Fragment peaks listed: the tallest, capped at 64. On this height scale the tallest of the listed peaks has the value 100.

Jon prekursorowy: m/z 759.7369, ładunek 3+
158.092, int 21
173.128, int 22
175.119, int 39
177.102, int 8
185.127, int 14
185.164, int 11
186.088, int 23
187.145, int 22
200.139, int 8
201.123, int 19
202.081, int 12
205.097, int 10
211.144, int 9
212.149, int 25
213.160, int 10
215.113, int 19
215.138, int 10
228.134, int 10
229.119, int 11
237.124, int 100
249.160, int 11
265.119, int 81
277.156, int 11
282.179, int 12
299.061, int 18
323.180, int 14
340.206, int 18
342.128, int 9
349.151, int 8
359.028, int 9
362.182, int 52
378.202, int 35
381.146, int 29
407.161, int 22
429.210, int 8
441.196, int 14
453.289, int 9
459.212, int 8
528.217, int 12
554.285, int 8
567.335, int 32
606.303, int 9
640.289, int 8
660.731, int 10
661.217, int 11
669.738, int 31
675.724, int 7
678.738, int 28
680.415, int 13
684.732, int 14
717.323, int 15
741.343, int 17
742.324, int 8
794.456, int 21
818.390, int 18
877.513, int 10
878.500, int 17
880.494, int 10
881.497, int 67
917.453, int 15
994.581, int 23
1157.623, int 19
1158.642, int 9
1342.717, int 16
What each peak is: 212.149 y2 | 340.206 y3 | 453.289 y4 | 567.335 y5 | 680.415 y6 | 794.456 y7 | 881.497 y8 | 994.581 y9 | 1157.623 y10 | 1342.717 y12 | 265.119 b2 | 378.202 b3 | 606.303 b5 | 323.180 y3-NH3 | 818.390 b7-H2O | 917.453 b8-H2O | 237.124 a2 | 158.092 int GQ-CO | 173.128 int TV-CO | 185.164 int IV-CO | 186.088 int GQ | 200.139 int NI-CO | 201.123 int TV | 202.081 int SN | 213.160 int IV | 228.134 int NI | 229.119 int VE | 249.160 int YI-CO | 277.156 int YI | 349.151 int GQY | 429.210 int SNIN
Ranking:
1) TYIVEETVGQYLSNINLQGK[Label:13C(6)15N(2)] - 99%
Formula: C95[13C]6H161N23[15N]2O34
Monoisotopic mass: 2276.1780 Da
Intensity explained: 58%
Backbone bonds with an ion: 13 of 19
Source protein: Protein odr-4 homolog (ODR4, Q5SWX8)
Organism: Homo sapiens
Order not fixed by the main ion series: T1-Y2, V4-E5, E6-V8, G9-Q10, G19-K20

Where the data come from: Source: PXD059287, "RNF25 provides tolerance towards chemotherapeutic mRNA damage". Sample origin: Homo sapiens. SILAC HAP1 lysates (RIPA, 500 mM NaCl, sonication) pooled 1:1:1, acetone precipitated, trypsin digested; diGly antibody or TiO2 enrichment, SCX fractionation, StageTips; nanoLC C18 55 cm, DDA top15 HCD on Orbitrap. Conditions of this sample: strain: HAP1; material: cells; dose: 5 µM; time: 4 hours; extract: diGly (ubiquitin remnant) peptide enrichment. The proteins had been digested by trypsin. Recorded with HCD fragmentation (instrument: Q Exactive Plus).